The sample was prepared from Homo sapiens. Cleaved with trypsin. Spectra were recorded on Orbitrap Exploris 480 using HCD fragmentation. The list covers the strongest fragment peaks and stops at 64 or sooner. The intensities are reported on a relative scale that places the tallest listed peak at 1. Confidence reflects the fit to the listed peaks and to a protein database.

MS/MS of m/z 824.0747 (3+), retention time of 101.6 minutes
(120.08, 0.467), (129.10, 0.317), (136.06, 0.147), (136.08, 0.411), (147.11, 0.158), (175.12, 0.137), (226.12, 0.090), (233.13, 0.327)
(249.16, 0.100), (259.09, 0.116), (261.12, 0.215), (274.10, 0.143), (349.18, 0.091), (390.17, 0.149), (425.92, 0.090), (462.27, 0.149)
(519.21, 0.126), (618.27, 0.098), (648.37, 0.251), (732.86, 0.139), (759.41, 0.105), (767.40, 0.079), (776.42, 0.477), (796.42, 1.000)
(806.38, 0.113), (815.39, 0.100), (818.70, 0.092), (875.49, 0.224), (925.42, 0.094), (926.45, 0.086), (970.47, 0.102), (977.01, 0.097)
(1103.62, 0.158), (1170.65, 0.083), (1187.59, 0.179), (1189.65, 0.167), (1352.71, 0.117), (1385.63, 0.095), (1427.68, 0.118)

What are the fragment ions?
175.12 (y1) | 349.18 (y3) | 462.27 (y4) | 648.37 (y6) | 776.42 (y7) | 875.49 (y8) | 1189.65 (y11) | 1352.71 (y12) | 261.12 (b2) | 390.17 (b3) | 519.21 (b4) | 618.27 (b5) | 759.41 (y7-NH3) | 796.42 (y14-H2O²⁺) | 233.13 (a2) | 259.09 (int EE) | 136.08 (imm(Y))

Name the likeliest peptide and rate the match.
PYEEVDQEKYSNLVQSVLSSR
Match confidence: firm

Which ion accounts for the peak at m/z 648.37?
m/z 648.37 = y6; the last 6 residues (SVLSSR), charge 1+.

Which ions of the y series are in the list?
y1, y3, y4, y6, y7, y8, y11 and y12.

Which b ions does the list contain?
b2, b3, b4 and b5.

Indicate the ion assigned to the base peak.
You are looking at y14-H2O²⁺ at m/z 796.42, which corresponds to the last 14 residues (EKYSNLVQSVLSSR), charge 2+ after loss of water.